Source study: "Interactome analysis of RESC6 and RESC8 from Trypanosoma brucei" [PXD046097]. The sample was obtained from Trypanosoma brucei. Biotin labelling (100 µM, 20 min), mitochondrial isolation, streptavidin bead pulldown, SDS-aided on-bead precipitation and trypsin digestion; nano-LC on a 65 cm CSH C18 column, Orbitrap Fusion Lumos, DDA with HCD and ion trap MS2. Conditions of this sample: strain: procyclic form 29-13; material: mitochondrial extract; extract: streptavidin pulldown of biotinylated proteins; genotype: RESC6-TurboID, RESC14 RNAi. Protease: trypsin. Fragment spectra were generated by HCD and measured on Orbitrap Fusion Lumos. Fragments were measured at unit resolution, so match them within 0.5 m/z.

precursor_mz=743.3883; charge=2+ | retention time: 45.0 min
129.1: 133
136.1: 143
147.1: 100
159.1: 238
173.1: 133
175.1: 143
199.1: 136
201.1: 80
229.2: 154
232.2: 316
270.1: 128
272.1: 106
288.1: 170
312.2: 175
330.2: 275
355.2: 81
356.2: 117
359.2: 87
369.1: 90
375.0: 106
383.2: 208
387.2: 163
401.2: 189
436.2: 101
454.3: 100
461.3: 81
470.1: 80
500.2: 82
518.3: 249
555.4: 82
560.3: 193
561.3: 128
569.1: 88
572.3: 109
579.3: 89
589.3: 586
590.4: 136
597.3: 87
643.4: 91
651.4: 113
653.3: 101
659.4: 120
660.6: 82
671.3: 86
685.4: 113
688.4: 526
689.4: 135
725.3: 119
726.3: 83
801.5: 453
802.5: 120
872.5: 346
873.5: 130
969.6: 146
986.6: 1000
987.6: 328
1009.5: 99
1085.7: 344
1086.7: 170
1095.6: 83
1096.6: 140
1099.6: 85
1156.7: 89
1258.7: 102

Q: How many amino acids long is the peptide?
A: Number of residues: 15.

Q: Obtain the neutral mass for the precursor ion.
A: 1484.762 Da, where the mass equals 2 times (m/z − 1.00728).

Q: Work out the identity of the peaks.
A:
175.1: y1
232.2: y2
461.3: y4
518.3: y5
589.3: y6
688.4: y7
801.5: y8
872.5: y9
986.6: y10
1085.7: y11
1156.7: y12
229.2: b2
330.2: b3
401.2: b4
685.4: b7
572.3: y6-NH3
671.3: y7-NH3
312.2: b3-H2O
383.2: b4-H2O
597.3: b6-NH3
201.1: a2
500.2: b5 or y5-H2O
590.4: y6 M+1
689.4: y7 M+1
802.5: y8 M+1
873.5: y9 M+1
987.6: y10 M+1
1086.7: y11 M+1

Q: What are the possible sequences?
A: IDTAVNALVAGNDGR
Confidence: confident

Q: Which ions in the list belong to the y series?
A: y1, y2, y4, y5, y6, y7, y8, y9, y10, y11 and y12.

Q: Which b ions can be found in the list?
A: b2, b3, b4 and b7.

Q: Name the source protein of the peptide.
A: MRP protein, putative (Tb11.01.3600, Q383A7), residues 258 to 272.